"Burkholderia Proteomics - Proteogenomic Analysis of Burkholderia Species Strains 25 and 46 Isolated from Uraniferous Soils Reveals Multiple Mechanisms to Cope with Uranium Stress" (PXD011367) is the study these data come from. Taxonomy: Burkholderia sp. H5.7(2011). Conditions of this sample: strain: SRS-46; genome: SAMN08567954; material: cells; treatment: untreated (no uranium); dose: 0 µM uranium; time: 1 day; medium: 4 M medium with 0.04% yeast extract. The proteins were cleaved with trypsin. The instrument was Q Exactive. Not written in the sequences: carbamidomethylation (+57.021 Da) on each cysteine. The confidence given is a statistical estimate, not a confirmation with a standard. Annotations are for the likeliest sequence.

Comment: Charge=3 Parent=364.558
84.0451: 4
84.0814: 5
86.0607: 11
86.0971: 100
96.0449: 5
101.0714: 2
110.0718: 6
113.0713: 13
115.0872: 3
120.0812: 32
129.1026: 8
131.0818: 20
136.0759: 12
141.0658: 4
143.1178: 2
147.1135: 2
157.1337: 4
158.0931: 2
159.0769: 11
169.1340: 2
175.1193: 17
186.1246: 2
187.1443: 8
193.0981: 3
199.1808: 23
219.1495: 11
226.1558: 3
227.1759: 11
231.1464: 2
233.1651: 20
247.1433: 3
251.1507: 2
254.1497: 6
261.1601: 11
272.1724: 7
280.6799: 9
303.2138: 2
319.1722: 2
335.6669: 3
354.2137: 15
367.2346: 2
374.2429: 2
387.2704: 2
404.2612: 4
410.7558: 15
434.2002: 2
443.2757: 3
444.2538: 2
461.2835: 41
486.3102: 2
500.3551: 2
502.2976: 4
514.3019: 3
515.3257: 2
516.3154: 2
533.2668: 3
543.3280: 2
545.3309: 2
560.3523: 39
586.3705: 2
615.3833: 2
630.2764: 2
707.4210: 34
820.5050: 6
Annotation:
175.1193 y1 +R
303.2138 y2 +K
404.2612 y3 +T
461.2835 y4 +G
231.1464 y4(2+)
560.3523 y5 +V
280.6799 y5(2+)
707.4210 y6 +F
354.2137 y6(2+)
820.5050 y7 +L
410.7558 y7(2+)
159.0769 b2 +GT
158.0931 y1-17
443.2757 y4-18
444.2538 y4-17
543.3280 y5-17
141.0658 b2-18
254.1497 b3-18
367.2346 b4-18
514.3019 b5-18
131.0818 a2
199.1808 int. IL-28
219.1495 int. FV-28
227.1759 int. IL
233.1651 int. LF-28
247.1433 int. FV
261.1601 int. LF
374.2429 int. ILF
84.0814 imm. K-17
86.0971 imm. L/I
120.0812 imm. F
Matches:
* GTILFVGTKR - 0.99
Chemical formula: C50H86N14O13
Calculated monoisotopic mass: 1090.6499 Da
Bonds covered: 8 of 9
Measured neutral mass: 1090.652 Da